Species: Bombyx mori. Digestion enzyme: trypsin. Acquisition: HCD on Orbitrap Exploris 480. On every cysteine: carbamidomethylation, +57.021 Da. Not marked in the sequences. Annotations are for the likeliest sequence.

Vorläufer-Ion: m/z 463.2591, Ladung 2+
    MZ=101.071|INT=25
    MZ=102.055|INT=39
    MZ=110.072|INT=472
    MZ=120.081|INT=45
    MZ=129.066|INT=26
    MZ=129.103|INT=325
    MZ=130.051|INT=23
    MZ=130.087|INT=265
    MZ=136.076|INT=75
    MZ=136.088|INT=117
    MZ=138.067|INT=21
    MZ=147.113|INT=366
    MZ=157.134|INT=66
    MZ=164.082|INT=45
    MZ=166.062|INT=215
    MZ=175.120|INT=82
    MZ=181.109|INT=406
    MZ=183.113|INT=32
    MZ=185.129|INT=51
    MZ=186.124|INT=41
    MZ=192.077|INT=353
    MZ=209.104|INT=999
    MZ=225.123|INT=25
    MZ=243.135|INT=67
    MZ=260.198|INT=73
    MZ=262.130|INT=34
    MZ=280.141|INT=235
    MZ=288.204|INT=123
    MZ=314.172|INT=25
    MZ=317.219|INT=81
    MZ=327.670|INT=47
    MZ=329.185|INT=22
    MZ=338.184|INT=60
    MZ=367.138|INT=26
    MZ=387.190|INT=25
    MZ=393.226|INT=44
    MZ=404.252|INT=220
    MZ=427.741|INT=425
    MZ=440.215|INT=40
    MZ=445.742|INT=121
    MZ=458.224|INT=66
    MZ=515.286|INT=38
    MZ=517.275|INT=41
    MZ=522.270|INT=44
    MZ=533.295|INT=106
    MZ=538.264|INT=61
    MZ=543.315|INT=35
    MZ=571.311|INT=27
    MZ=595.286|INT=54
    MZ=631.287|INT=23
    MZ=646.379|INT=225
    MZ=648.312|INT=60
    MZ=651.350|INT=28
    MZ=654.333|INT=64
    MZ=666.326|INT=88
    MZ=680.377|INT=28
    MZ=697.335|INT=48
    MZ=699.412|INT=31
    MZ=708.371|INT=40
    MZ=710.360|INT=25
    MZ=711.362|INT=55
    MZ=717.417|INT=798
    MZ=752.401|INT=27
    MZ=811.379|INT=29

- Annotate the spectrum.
  E immonium at 102.055 | H immonium at 110.072 | y1-H2O at 129.103 | y1-NH3 at 130.087 | y1 at 147.113 | int(AL-CO) at 157.134 | a2 at 181.109 | int(AL) at 185.129 | b2 at 209.104 | int(LE-H2O) at 225.123 | int(LE) at 243.135 | y2 at 260.198 | b3-H2O at 262.130 | b3 at 280.141 | int(ALE) at 314.172 | y3 at 317.219 | int(LESG) at 387.190 | b4 at 393.226 | y4 at 404.252 | y8++ at 427.741 | y5-H2O at 515.286 | b5 at 522.270 | y5 at 533.295 | y6 at 646.379 | b7-H2O at 648.312 | b7 at 666.326 | y7-H2O at 699.412 | y7 at 717.417

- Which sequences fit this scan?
  AHALESGLK, near certain, 99%

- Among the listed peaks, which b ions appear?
  b2, b3, b4, b5 and b7.

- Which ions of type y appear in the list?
  y1, y2, y3, y4, y5, y6, y7 and y8.

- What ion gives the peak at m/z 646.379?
  What appears at m/z 646.379 is y6, namely the last 6 residues (LESGLK), charge 1+.

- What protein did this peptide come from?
  Triosephosphate isomerase (Tpi, P82204), residues 113 to 121 (not unique: other genes encoding it, 1).